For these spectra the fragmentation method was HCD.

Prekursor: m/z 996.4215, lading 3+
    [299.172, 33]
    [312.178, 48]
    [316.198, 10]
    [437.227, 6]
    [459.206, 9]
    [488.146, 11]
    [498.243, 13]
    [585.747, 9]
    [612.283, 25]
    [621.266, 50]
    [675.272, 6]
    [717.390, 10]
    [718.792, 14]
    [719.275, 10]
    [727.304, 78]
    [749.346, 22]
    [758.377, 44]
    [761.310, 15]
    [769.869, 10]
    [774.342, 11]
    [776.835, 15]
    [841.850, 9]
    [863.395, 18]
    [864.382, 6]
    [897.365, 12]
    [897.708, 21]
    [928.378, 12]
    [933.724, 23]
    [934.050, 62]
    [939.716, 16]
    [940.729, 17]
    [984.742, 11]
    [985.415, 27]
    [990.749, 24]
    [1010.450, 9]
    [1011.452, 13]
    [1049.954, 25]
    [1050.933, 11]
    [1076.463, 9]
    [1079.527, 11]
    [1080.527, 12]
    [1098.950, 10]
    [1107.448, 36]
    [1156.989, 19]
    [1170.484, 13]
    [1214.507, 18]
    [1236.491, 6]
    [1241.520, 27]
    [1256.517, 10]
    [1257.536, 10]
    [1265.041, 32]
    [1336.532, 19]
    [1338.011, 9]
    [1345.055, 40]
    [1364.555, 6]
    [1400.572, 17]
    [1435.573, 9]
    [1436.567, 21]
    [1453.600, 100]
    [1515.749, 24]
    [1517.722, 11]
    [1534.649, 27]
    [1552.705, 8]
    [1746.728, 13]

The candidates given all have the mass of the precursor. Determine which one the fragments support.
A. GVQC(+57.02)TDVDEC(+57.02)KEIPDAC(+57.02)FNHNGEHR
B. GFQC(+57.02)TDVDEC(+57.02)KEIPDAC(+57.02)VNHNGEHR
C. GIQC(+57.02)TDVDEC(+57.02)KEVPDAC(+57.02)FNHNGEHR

Answer: C (GIQC(+57.02)TDVDEC(+57.02)KEVPDAC(+57.02)FNHNGEHR). Count of matched b and y ions: 14 for A, 5 for B and 27 for C.

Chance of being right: 0.99
Assigned peaks:
- b3, 299.172
- y2, 312.178
- b4, 459.206
- y4, 498.243
- y9^2, 585.747
- y5, 612.283
- y10^2, 621.266
- b6, 675.272
- y12-17^2, 718.792
- y12^2, 727.304
- y6, 749.346
- b7, 774.342
- y13^2, 776.835
- y7, 863.395
- y23^3, 939.716
- y16^2, 985.415
- precursor-17^3, 990.749
- y8, 1010.450
- y17^2, 1049.954
- y18-17^2, 1098.950
- y18^2, 1107.448
- y19^2, 1156.989
- y9, 1170.484
- y20^2, 1214.507
- b21-18^2, 1236.491
- y10, 1241.520
- y21-17^2, 1256.517
- y21^2, 1265.041
- y22-17^2, 1336.532
- y22^2, 1345.055
- y23-17^2, 1400.572
- b12, 1435.573
- y12-17, 1436.567
- y12, 1453.600
- b13, 1534.649
- b15, 1746.728